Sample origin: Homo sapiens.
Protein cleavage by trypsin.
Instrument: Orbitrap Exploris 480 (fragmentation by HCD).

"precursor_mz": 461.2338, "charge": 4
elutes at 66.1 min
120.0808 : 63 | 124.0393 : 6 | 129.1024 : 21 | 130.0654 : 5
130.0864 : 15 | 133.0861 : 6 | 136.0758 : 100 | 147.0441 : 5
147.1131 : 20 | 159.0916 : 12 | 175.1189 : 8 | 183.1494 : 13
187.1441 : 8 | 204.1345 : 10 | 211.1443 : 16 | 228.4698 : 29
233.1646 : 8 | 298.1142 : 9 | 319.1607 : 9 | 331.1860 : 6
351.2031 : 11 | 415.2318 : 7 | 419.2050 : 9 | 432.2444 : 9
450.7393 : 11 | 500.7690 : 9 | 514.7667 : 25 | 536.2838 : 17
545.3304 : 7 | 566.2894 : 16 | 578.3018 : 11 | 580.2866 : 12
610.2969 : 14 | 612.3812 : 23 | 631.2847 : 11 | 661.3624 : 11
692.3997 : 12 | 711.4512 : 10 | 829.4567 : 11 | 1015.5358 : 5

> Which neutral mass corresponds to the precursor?
In daltons, 1840.906, from (m/z − 1.00728) × 4.

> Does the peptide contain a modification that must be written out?
No reportable modification.

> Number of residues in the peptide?
It contains 15 residues.

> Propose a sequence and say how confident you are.
- FRDPDLRQMFGQFGK (0.99)

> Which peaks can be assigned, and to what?
147.1131 y1, 204.1345 y2, 351.2031 y3, 536.2838 y5, 419.2050 b3, 631.2847 b5, 450.7393 b7 2+, 514.7667 b8 2+, 580.2866 b9 2+, 129.1024 y1-H2O, 130.0864 y1-NH3, 120.0808 imm F
Further peaks fit a co-eluting peptide: YGM[Oxidation]WHFLLGDK (3+), giving 319.1607 y3, 432.2444 y4, 545.3304 y5, 692.3997 y6, 829.4567 y7, 1015.5358 y8